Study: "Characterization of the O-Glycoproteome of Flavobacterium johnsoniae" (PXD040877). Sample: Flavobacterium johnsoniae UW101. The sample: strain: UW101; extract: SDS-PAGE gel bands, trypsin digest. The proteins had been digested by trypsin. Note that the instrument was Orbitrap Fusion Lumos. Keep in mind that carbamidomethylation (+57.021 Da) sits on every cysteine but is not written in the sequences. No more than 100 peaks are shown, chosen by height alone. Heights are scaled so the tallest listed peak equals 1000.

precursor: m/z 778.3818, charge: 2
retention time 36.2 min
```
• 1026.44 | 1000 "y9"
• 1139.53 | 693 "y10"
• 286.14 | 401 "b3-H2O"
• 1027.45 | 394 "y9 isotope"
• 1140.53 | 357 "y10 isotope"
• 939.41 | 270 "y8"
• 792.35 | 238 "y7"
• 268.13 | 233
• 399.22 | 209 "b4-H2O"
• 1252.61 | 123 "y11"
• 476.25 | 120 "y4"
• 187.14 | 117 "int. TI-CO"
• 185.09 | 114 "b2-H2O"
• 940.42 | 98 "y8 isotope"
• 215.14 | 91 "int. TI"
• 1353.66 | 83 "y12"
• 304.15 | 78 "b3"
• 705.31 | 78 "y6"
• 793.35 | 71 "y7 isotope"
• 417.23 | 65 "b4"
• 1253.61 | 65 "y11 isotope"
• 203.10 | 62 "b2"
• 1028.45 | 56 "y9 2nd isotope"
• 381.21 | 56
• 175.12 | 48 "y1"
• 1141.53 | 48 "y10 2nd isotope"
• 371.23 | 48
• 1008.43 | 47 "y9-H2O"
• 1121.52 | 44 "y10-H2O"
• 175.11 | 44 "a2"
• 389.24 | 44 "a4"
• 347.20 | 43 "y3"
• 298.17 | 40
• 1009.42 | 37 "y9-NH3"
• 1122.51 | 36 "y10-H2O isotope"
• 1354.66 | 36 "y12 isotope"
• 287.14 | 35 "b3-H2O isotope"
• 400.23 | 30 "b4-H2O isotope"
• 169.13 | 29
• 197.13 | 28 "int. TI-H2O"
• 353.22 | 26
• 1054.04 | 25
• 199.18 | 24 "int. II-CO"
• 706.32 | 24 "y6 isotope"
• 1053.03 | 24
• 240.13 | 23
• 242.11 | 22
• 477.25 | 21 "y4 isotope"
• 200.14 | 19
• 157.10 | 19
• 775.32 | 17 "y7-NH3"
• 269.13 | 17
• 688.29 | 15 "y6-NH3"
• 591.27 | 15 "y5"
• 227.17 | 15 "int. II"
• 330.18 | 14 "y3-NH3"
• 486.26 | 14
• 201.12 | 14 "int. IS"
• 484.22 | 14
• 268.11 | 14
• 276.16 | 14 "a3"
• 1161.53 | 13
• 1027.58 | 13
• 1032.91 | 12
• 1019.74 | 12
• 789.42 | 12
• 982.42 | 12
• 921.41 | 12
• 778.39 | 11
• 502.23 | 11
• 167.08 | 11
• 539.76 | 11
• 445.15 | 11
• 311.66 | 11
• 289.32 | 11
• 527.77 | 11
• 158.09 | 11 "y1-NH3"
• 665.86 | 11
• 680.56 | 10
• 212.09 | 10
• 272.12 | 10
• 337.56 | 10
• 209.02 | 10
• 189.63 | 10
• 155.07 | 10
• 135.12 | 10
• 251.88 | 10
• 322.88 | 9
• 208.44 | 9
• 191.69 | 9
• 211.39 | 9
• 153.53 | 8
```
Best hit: TTTIISFSNDETAR (secure)
PTMs: none
Molecular formula: C65H106N18O26
Calculated monoisotopic mass: 1554.7526 Da
Intensity explained: 85%
Backbone bonds with an ion: 11 of 13
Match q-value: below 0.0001
Precursor neutral mass: 1554.749 Da